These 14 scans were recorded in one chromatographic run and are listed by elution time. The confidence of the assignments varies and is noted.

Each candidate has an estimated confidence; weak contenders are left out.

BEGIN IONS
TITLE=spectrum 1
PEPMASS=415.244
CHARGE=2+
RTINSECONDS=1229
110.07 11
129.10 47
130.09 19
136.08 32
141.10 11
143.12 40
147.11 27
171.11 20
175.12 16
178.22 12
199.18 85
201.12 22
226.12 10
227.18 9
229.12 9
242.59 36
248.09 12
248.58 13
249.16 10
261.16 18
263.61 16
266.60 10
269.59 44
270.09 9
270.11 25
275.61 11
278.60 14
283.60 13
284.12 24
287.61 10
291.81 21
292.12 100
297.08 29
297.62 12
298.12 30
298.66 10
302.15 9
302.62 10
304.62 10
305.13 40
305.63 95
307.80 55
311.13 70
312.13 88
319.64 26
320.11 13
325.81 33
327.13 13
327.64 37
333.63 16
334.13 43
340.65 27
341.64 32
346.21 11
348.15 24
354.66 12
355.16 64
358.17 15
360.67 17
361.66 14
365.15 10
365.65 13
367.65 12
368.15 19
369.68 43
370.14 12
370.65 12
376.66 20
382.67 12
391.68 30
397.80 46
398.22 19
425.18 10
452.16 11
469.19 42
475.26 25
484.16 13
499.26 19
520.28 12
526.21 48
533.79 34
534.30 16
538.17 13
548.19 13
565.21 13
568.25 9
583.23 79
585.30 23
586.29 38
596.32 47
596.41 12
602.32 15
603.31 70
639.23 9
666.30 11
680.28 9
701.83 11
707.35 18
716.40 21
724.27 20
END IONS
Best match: LIQEAQK
Confidence: 45%
Alternative assignments: ILQEAQK, 45%
I/L variants: identical fragment masses.
Assignments, taking the likeliest candidate:
mz,ion
129.10,y_1-H2O
130.09,y_1-NH3
147.11,y_1
199.18,a_2
227.18,b_2
229.12,y_4-H2O 2+
302.15,y_5 2+
346.21,y_3
475.26,y_4
585.30,y_5-H2O
586.29,y_5-NH3
603.31,y_5
716.40,y_6

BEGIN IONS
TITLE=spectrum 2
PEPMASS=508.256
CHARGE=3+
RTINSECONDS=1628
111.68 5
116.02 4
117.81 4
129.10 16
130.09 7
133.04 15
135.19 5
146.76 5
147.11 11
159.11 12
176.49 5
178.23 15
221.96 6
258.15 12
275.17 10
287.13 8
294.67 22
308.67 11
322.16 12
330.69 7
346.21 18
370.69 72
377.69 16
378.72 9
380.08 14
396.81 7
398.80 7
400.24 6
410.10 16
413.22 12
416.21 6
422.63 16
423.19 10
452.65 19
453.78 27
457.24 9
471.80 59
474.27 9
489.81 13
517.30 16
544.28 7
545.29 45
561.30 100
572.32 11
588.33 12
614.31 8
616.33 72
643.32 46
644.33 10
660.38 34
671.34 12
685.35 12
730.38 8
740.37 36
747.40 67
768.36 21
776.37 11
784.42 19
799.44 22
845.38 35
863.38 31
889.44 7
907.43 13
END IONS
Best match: MRTGVAC[Carbamidomethyl]SVSQAQK
Confidence: 99%
Calculated mass: 1521.7392 Da
Assignments:
mz,ion
129.10,y_1-H2O
130.09,y_1-NH3
133.04,immonium C(cam)
147.11,y_1
258.15,y_2-NH3
275.17,y_2
308.67,b_6 2+
330.69,y_6 2+
346.21,y_3
423.19,b_8-H2O 2+
457.24,y_4-NH3
474.27,y_4
544.28,y_5-NH3
545.29,b_5
561.30,y_5
588.33,a_6
616.33,b_6
660.38,y_6
730.38,y_7-NH3
747.40,y_7
776.37,b_7
845.38,b_8-H2O
863.38,b_8
907.43,y_8

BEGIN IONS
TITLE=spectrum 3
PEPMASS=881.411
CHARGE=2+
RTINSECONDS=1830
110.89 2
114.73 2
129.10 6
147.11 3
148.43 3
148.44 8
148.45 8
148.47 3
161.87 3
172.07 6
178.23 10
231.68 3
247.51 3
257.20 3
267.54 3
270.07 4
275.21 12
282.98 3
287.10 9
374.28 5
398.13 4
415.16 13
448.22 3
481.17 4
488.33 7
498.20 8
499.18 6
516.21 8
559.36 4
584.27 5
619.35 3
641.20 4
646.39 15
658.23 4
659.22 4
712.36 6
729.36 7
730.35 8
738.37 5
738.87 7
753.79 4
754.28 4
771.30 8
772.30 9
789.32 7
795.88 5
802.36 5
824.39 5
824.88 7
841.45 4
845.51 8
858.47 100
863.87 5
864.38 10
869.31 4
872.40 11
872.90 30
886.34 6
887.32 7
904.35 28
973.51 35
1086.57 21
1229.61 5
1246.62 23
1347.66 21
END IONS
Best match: NGDQTC[Carbamidomethyl]LDPDSANVKK
Confidence: 99%
Calculated mass: 1760.7999 Da
Assignments:
mz,ion
129.10,y_1-H2O
147.11,y_1
172.07,b_2
257.20,y_2-H2O
270.07,b_3-NH3
275.21,y_2
287.10,b_3
374.28,y_3
398.13,b_4-NH3
415.16,b_4
488.33,y_4
498.20,b_5-H2O
499.18,b_5-NH3
516.21,b_5
559.36,y_5
584.27,int(PDSANV)
646.39,y_6
658.23,b_6-H2O
659.22,b_6-NH3
729.36,y_13-H2O 2+
738.37,y_13 2+
738.87,y_13 2+ iso1
771.30,b_7-H2O
772.30,b_7-NH3
789.32,b_7
795.88,y_14 2+
824.39,y_15 2+
841.45,y_8-NH3
858.47,y_8
872.40,parent-H2O 2+
872.90,parent-NH3 2+
886.34,b_8-H2O
887.32,b_8-NH3
904.35,b_8
973.51,y_9
1086.57,y_10
1246.62,y_11
1347.66,y_12

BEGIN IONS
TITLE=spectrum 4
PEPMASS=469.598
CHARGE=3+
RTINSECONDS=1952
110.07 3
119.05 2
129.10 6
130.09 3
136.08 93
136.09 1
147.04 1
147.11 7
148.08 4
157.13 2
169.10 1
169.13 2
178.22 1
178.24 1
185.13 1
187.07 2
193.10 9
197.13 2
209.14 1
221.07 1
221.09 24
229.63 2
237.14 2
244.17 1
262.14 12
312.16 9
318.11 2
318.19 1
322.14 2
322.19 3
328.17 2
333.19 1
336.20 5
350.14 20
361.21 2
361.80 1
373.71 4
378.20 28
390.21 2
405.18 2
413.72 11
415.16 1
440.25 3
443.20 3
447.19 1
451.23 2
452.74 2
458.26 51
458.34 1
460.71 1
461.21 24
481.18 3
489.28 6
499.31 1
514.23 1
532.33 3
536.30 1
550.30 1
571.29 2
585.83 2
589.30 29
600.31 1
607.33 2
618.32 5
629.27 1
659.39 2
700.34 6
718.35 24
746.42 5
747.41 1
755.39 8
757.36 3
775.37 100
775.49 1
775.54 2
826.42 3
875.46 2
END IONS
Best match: HVVPVESGLGREK
Confidence: 90%
Calculated mass: 1405.7678 Da
Assignments:
mz,ion
110.07,immonium H
129.10,y_1-H2O
130.09,y_1-NH3
147.11,y_1
209.14,a_2
237.14,b_2
318.19,b_3-H2O
336.20,b_3
373.71,y_7 2+
489.28,y_4
532.33,b_5
536.30,y_10 2+
585.83,y_11 2+
659.39,y_6
746.42,y_7
875.46,y_8
Another precursor seems to contribute: YGEMPVDK, 2+, precursor 469.72. Ions: b_2 221.09, y_2 262.14, b_3 350.14, y_3 361.21, y_4 458.26, b_4 481.18, y_5 589.30, y_6 718.35, y_7 775.37

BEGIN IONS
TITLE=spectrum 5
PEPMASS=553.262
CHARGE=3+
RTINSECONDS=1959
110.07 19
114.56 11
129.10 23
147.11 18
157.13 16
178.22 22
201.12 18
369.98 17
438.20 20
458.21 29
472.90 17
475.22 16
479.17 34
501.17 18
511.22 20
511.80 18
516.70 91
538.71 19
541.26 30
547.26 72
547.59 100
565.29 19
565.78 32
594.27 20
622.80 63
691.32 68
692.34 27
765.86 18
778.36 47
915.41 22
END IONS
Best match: QGDLDITHSPSSGSEK
Confidence: 90%
Calculated mass: 1656.7591 Da
Assignments:
mz,ion
110.07,immonium H
129.10,y_1-H2O
147.11,y_1
458.21,y_9 2+
475.22,b_9-H2O 2+
511.22,b_5-H2O
547.26,parent-H2O 3+
547.59,parent-NH3 3+
565.29,y_11 2+
594.27,y_6
622.80,y_12 2+
691.32,y_7
778.36,y_8
915.41,y_9

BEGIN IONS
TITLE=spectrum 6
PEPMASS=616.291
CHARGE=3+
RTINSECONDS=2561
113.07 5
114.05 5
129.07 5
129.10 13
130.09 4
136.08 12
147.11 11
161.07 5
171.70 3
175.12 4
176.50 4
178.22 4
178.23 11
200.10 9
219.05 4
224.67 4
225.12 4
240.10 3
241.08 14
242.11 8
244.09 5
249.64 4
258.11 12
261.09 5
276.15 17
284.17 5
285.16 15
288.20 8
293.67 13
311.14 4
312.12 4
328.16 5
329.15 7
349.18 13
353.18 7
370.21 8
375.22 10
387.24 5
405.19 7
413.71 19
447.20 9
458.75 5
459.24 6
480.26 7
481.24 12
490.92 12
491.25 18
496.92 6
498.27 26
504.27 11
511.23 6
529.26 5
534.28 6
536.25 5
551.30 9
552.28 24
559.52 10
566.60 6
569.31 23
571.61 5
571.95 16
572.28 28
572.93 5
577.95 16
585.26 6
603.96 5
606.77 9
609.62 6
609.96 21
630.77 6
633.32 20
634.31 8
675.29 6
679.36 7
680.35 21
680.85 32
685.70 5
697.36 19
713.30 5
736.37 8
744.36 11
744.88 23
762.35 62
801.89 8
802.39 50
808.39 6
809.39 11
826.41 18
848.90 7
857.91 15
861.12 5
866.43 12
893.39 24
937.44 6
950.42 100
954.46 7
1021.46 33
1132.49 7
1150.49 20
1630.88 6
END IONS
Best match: QLQQAQEAGMEEEVEK
Confidence: 99%
Calculated mass: 1845.8415 Da
Assignments:
mz,ion
129.07,int(AG)
129.10,y_1-H2O
130.09,y_1-NH3
147.11,y_1
200.10,int(QA)
225.12,b_2-NH3
240.10,int(QE-H2O)
258.11,int(QE)
276.15,y_2
328.16,int(QQA)
329.15,int(AQE)
353.18,b_3-NH3
370.21,b_3
375.22,y_3
447.20,y_7 2+
480.26,b_4-H2O
481.24,b_4-NH3
498.27,b_4
504.27,y_4
511.23,y_9 2+
551.30,b_5-H2O
552.28,b_5-NH3
569.31,b_5
630.77,y_11-H2O 2+
633.32,y_5
675.29,y_12 2+
679.36,b_6-H2O
697.36,b_6
762.35,y_6
808.39,b_7-H2O
809.39,b_7-NH3
826.41,b_7
893.39,y_7
937.44,b_9-NH3
950.42,y_8
954.46,b_9
1021.46,y_9
1132.49,y_10-H2O
1150.49,y_10

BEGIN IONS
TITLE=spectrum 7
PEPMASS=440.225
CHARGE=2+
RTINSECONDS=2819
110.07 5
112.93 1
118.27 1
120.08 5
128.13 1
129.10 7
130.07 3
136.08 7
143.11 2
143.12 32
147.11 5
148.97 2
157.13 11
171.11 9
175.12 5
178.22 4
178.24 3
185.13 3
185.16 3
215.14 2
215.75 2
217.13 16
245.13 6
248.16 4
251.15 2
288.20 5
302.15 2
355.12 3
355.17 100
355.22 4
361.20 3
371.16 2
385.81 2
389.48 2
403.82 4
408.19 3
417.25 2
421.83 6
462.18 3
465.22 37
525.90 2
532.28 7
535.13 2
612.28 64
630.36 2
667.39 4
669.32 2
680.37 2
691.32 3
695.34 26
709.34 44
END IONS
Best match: GLPFGC[Carbamidomethyl]TK
Confidence: 99%
Calculated mass: 878.4320 Da
Assignments:
mz,ion
120.08,immonium F
129.10,y_1-H2O
143.12,a_2
147.11,y_1
171.11,b_2
217.13,int(PF-CO)
245.13,int(PF)
248.16,y_2
355.17,y_6 2+
408.19,y_3
462.18,int(PFGC[Carbamidomethyl])
465.22,y_4
612.28,y_5
691.32,y_6-H2O
709.34,y_6

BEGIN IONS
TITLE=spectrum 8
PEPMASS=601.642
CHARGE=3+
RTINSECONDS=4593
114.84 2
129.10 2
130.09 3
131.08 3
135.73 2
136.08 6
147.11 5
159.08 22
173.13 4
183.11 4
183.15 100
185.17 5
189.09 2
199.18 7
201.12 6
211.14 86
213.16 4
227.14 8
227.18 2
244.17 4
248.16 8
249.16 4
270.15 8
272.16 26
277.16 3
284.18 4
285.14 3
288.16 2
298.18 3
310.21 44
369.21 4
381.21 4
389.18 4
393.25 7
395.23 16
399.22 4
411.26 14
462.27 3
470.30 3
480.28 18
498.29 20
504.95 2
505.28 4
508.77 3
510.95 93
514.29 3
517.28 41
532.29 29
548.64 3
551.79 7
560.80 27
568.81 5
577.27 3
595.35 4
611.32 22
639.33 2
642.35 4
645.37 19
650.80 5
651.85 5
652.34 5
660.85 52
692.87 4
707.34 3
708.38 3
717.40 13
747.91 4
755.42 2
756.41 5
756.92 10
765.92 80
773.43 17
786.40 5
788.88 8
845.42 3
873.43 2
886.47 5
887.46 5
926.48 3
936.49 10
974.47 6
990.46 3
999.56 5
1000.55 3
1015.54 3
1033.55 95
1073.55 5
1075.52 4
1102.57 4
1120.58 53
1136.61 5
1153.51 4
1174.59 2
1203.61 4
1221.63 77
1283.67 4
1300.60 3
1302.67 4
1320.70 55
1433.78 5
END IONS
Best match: ILYLFYEDMKENPK
Confidence: 90%
Calculated mass: 1801.8961 Da
Assignments:
mz,ion
129.10,y_1-H2O
130.09,y_1-NH3
136.08,immonium Y
147.11,y_1
199.18,a_2
227.14,y_2-NH3
227.18,b_2
244.17,y_2
577.27,y_9 2+
650.80,y_10 2+
707.34,y_11 2+
788.88,y_12 2+
845.42,y_13 2+
990.46,y_8
1153.51,y_9
1300.60,y_10
Another precursor seems to contribute: TGIPIVTSPYQIHFTK, 3+, precursor 601.33. Ions: b_2 159.08, y_2 248.16, b_3 272.16, b_4 369.21, y_3 395.23, y_4 532.29, y_5 645.37, y_6 773.43, y_7 936.49, y_8 1033.55, y_9 1120.58, y_10 1221.63, y_11 1320.70, y_12 1433.78

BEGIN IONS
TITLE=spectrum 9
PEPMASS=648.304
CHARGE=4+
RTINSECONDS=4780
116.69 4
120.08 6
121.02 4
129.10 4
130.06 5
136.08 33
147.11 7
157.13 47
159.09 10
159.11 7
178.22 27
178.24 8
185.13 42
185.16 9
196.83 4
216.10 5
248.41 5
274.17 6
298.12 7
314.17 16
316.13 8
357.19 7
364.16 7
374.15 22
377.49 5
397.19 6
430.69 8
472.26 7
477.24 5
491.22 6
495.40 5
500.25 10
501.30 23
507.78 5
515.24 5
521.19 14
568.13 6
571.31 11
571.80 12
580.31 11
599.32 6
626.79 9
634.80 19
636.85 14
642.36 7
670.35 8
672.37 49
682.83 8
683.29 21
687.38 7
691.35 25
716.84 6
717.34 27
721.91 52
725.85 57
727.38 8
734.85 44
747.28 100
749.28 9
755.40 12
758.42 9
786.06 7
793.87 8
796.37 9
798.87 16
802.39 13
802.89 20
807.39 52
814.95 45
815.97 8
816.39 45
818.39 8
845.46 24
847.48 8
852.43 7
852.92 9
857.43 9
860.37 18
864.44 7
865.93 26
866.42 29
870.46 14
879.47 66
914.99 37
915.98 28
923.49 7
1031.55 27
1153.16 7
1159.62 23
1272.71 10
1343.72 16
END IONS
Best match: QGLYRHPWDDISYVLPEHM[Oxidation]SM
Confidence: 70%
Alternative assignments: QGLYRHPWDDISYVLPEHMSM[Oxidation], 30%
Localization is not certain.
Assignments, taking the likeliest candidate:
mz,ion
136.08,immonium Y
159.09,immonium W
364.16,int(PEH)
374.15,y_6 2+
430.69,y_7 2+
521.19,y_4
634.80,b_10 2+
682.83,b_11-NH3 2+
683.29,y_6-CH4SO
691.35,b_11 2+
725.85,b_12-H2O 2+
734.85,b_12 2+
747.28,y_6
755.40,b_6
796.37,y_7-CH4SO
802.39,y_19 3+
807.39,b_13-H2O 2+
816.39,b_13 2+
860.37,y_7
865.93,b_14 2+

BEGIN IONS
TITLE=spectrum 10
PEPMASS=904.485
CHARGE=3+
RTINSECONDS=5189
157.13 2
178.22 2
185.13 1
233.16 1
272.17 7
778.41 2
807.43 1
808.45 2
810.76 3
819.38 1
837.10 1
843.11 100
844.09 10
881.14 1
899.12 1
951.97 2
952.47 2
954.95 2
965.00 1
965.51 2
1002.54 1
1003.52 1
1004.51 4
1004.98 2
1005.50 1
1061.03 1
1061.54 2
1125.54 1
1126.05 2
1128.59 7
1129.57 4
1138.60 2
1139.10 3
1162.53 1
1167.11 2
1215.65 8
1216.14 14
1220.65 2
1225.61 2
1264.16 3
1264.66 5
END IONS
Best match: ALPPGPHLLSYFYTSVSRPGLGEPR
Confidence: 90%
Calculated mass: 2710.4231 Da
Assignments:
mz,ion
157.13,a_2
185.13,b_2
272.17,y_2
810.76,y_22 3+
843.11,y_23 3+
965.00,y_17 2+
965.51,y_17 2+ iso1
1138.60,y_20 2+
1139.10,y_20 2+ iso1
1167.11,y_21 2+
1215.65,y_22 2+
1216.14,y_22 2+ iso1
1220.65,b_23 2+
1264.16,y_23 2+
1264.66,y_23 2+ iso1

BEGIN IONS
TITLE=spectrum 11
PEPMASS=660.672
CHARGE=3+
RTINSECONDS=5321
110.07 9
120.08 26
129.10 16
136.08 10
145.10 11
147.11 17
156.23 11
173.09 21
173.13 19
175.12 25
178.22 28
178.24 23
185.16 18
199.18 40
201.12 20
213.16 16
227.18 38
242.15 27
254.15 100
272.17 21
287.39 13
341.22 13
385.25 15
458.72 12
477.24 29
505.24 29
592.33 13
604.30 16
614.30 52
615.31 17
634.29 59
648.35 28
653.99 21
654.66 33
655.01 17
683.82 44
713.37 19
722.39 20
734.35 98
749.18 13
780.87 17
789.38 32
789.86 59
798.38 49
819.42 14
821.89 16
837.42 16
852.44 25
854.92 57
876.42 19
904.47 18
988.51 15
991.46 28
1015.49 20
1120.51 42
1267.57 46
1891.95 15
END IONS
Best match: ATVLQTVFEDYVHSSQR
Confidence: 90%
Calculated mass: 1978.9749 Da
Assignments:
mz,ion
110.07,immonium H
120.08,immonium F
136.08,immonium Y
145.10,a_2
173.09,b_2
173.13,int(TV-CO)
175.12,y_1
185.16,int(VL-CO)
201.12,int(TV)
213.16,int(VL)
242.15,int(LQ)
254.15,b_3-H2O
341.22,int(VLQ)
385.25,b_4
477.24,y_4
614.30,y_5
634.29,y_10 2+
654.66,parent-H2O 3+
683.82,y_11 2+
713.37,y_6
734.35,y_12 2+
789.38,y_13-H2O 2+
789.86,y_13-NH3 2+
798.38,y_13 2+
854.92,y_14 2+
876.42,y_7
904.47,y_15 2+
991.46,y_8
1120.51,y_9
1267.57,y_10
1891.95,y_16-NH3

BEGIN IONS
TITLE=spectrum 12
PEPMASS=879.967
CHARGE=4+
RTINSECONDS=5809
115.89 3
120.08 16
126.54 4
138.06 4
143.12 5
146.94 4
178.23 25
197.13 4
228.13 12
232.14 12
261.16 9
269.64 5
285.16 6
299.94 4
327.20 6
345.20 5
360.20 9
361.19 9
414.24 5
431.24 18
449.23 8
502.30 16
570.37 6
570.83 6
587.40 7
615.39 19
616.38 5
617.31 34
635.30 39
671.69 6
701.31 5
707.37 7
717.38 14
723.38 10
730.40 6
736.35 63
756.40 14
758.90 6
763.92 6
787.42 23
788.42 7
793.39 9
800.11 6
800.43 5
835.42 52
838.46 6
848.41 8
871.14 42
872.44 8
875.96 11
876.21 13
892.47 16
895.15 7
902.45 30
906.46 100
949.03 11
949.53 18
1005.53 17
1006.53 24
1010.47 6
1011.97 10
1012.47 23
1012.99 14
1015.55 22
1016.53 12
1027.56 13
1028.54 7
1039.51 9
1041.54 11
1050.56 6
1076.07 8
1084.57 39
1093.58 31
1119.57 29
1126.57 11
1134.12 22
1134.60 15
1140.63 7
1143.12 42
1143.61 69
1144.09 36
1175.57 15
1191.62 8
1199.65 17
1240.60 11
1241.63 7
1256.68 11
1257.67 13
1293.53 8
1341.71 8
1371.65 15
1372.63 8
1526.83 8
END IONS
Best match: KGNIQLTNSAISDALKEIDSSVLNVAVTGETGSGK
Confidence: 90%
Calculated mass: 3515.8319 Da
Assignments:
mz,ion
228.13,int(NI)
285.16,int(GNI)
327.20,int(VLN)
414.24,int(SVLN)
449.23,y_5
570.83,b_11 2+
635.30,y_7
707.37,b_14 2+
736.35,y_8
763.92,b_15 2+
800.11,b_23 3+
835.42,y_9
871.14,b_25 3+
892.47,b_17 2+
906.46,y_10
949.03,b_18 2+
949.53,b_18 2+ iso1
1005.53,y_11
1006.53,b_19 2+
1027.56,b_10
1041.54,b_20-NH3 2+
1084.57,b_21-H2O 2+
1093.58,b_21 2+
1119.57,y_12
1134.12,b_22-H2O 2+
1134.60,b_22-NH3 2+
1140.63,b_11
1143.12,b_22 2+
1199.65,b_23 2+
1256.68,b_24 2+
1341.71,b_26 2+
1526.83,b_15
Another precursor seems to contribute: LFLGALPGEATSASFC[Carbamidomethyl]LDGLWAQGR, 3+, precursor 879.78. Ions: y_2 232.14, b_2 261.16, y_3 360.20, y_4 431.24, b_5 502.30, b_6 615.39, y_6 730.40, y_7 787.42, y_10 1175.57

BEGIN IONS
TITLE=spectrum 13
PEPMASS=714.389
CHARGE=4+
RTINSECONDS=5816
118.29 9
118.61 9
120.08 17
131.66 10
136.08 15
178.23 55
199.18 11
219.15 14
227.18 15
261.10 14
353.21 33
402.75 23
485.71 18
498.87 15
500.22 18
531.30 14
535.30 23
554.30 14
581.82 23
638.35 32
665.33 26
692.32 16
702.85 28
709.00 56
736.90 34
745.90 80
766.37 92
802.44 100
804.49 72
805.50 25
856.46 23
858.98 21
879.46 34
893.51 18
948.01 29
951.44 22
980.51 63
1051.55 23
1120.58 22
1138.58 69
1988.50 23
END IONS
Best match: VRAQHIVPC[Carbamidomethyl]TISQLLSATLTDEVFR
Confidence: 99%
Calculated mass: 2853.5171 Da
Assignments:
mz,ion
120.08,b_2-NH3 2+
227.18,int(LL)
353.21,b_6 2+
402.75,b_7 2+
535.30,b_14 3+
581.82,b_10 2+
638.35,b_11 2+
665.33,y_5
736.90,b_13-H2O 2+
745.90,b_13 2+
766.37,y_6
802.44,b_14 2+
804.49,b_7
858.98,b_15 2+
879.46,y_7
893.51,b_16-H2O 2+
980.51,y_8
1051.55,y_9
1120.58,y_10-H2O
1138.58,y_10

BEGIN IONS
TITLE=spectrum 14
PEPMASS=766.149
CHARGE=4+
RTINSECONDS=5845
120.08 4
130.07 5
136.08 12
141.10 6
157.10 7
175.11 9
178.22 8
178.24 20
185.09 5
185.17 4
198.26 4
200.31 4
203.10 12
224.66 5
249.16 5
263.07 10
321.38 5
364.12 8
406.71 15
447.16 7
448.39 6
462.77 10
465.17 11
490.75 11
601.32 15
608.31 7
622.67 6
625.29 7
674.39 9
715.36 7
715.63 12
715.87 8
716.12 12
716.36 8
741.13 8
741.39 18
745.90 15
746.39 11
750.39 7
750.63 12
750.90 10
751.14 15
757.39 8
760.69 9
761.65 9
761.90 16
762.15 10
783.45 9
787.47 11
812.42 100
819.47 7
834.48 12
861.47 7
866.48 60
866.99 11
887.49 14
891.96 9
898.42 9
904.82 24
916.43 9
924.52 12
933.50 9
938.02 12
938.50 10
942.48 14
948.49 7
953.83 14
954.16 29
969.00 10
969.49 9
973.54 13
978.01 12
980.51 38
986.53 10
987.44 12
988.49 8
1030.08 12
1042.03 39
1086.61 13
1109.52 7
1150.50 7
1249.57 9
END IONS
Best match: TTM[Oxidation]DPNDVILATHASVDNLLHLSGLLER
Confidence: 90%
Calculated mass: 3060.5550 Da
Assignments:
mz,ion
175.11,a_2
185.09,b_2-H2O
203.10,b_2
364.12,int(TM[Oxidation]D)
447.16,b_4-H2O
462.77,y_8 2+
465.17,b_4
674.39,y_6
715.63,y_26 4+
761.65,parent-H2O 4+
761.90,parent-NH3 4+
762.15,parent-NH3 4+ iso1
783.45,y_14 2+
787.47,y_7
866.48,y_24 3+
887.49,y_16 2+
904.82,y_25 3+
924.52,y_8
938.02,y_17 2+
953.83,y_26 3+
954.16,y_26 3+ iso1
973.54,y_18 2+
1030.08,y_19 2+
1086.61,y_20 2+

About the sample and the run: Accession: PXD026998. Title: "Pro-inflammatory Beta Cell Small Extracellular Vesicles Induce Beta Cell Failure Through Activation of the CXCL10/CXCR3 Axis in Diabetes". The sample was obtained from Mus musculus. The study examines how small extracellular vesicles released by pancreatic beta cells exposed to pro-inflammatory cytokines affect beta-cell function and islet inflammation. Proteomics compared small EVs from cytokine-treated and untreated MIN6 mouse beta cells. Sample conditions: strain: MIN6; material: small extracellular vesicles from beta cells; treatment: pro-inflammatory cytokines. Proteins were subjected to digestion with trypsin. Fragmentation was carried out by HCD, with Orbitrap Fusion Lumos as the instrument.